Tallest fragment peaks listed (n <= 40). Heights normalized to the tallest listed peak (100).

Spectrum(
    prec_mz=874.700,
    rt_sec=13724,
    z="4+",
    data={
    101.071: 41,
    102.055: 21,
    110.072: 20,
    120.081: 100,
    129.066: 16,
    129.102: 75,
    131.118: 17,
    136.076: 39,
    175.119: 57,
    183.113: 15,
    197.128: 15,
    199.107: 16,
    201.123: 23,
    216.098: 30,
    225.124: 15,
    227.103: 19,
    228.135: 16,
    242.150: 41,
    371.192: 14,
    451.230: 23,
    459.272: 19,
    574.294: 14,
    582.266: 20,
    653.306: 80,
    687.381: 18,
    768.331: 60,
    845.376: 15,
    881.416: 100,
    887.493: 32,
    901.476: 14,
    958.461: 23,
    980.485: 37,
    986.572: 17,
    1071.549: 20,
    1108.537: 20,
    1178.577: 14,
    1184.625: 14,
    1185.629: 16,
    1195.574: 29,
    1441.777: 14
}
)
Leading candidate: LQEAC[Carbamidomethyl]KDILLFKNLDQEQLSQVLDAMFER isolated at M+1 - 90%
PTMs: carbamidomethylation on C5
Molecular formula: C153H248N40O49S2
Calculated mass: 3493.7585 Da
Cleavages seen: 16 of 28
Residues the ladder does not order: L1-Q2, A4-D7, F11-D15, Q16-L19, F27-E28
What each peak is: 175.12 y(1), 451.23 y(3), 582.27 y(4), 653.31 y(5), 768.33 y(6), 881.42 y(7), 980.49 y(8), 1108.54 y(9), 1195.57 y(10), 242.15 b(2), 371.19 b(3), 845.38 b(7), 958.46 b(8), 1071.55 b(9), 1184.63 b(10), 901.48 b(15)++, 225.12 b(2)-NH3, 1441.78 b(12)-H2O, 183.11 int LS-H2O, 201.12 int LS, 216.10 int SQ, 228.14 int NL, 101.07 Imm-Q, 102.06 Imm-E, 120.08 Imm-F, 1185.63 b(10) iso1

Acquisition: Species of origin: Homo sapiens. The sample: material: peripheral blood mononuclear cells; treatment: inflammatory stimulation plus dexamethasone; extract: cytoplasmic proteins. Enzyme: trypsin. Note that fragmentation was by HCD.